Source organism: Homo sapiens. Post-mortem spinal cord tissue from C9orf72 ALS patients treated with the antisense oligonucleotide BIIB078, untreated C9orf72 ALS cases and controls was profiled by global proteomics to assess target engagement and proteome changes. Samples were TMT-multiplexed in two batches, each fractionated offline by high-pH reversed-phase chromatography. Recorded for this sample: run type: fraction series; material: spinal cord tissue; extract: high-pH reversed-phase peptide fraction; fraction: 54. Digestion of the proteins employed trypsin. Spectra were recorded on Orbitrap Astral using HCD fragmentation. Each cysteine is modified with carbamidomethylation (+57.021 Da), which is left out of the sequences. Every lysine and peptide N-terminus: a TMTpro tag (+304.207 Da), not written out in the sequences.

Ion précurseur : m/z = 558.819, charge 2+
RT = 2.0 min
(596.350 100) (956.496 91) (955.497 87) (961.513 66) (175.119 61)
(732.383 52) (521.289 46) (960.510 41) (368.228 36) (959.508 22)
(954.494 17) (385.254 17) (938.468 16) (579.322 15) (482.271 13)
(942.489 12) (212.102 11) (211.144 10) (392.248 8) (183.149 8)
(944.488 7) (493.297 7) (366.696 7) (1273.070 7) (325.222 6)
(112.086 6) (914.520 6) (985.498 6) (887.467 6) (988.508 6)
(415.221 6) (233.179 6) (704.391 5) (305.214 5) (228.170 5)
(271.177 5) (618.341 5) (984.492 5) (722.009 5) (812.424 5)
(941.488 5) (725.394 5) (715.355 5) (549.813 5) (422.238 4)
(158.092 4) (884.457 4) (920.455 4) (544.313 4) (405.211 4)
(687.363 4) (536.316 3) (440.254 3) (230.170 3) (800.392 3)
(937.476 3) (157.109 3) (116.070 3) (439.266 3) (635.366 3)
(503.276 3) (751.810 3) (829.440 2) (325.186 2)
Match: SEPNPLR (99%)
Formula: C42[13C]7H82N12[15N]2O15
Theoretical neutral mass: 1115.6260 Da
Matched intensity: 48%
Cleavages seen: 6 of 6
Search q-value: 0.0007
Organism: Homo sapiens
Measured neutral mass: 1115.623 Da
Assigned peaks:
112.086,imm R-17
157.109,y1-18
158.092,y1-17
175.119,y1
183.149,int PL-28
211.144,int PL
212.102,int PN
271.177,y2-17
305.214,tag ion
325.186,int NPL
368.228,y3-17
385.254,y3
392.248,b1
422.238,int PNPL
482.271,y4-17
493.297,a2
503.276,b2-18
521.289,b2
549.813,prec-18^2
579.322,y5-17
596.350,y5
618.341,b3
704.391,a4
715.355,b4-17
725.394,y6
732.383,b4
829.440,b5